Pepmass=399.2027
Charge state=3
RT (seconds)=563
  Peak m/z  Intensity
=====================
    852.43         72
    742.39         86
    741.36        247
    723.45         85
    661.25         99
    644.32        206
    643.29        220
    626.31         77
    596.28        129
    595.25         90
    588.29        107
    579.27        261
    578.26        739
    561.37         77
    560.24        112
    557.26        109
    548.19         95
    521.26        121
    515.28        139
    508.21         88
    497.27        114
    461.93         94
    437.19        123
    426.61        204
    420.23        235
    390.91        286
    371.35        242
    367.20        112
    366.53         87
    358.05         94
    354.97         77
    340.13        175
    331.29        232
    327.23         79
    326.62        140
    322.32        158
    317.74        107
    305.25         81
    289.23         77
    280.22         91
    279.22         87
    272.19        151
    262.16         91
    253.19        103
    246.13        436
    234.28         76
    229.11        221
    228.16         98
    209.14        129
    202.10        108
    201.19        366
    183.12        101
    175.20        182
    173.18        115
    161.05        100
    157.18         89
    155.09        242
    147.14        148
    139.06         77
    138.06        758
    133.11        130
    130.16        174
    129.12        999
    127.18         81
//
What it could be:
  C(cam)IAAHQRPDK | 99%
Formula: C49H82N18O15S
Calculated monoisotopic mass: 1194.5928 Da
Error: -5.4 ppm
Share of listed intensity explained: 29%
Cleavages seen: 7 of 9
From protein: Queuine tRNA-ribosyltransferase catalytic subunit 1 (QTRT1, Q9BXR0)
Position in protein: 185-194
Taxon: Homo sapiens
Fragment ions: 147.14 y1+ +K; 262.16 y2+ +D; 515.28 y4+ +RP; 643.29 y5+ +Q; 322.32 y5++; 390.91 y6++ +H; 426.61 y7++ +A; 461.93 y8++ +A; 129.12 y1-H2O+; 497.27 y4-H2O+; 626.31 y5-NH3+; 327.23 b3-H2O+; 133.11 a1+; 246.13 a2+

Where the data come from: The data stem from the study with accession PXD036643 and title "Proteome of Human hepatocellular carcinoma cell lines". The biological material was derived from Homo sapiens. Experimental condition: run type: fraction series; strain: HCCLM3; material: cultured cells; health: hepatocellular carcinoma; medium: DMEM with 10% fetal bovine serum; extract: whole-cell lysate tryptic peptides, high-pH reversed-phase fractionated; fraction: 2. Digestion enzyme: trypsin. The mass spectrometer used was Q Exactive HF, with HCD as the fragmentation method. Fragments were measured at unit resolution, so match them within 0.5 m/z.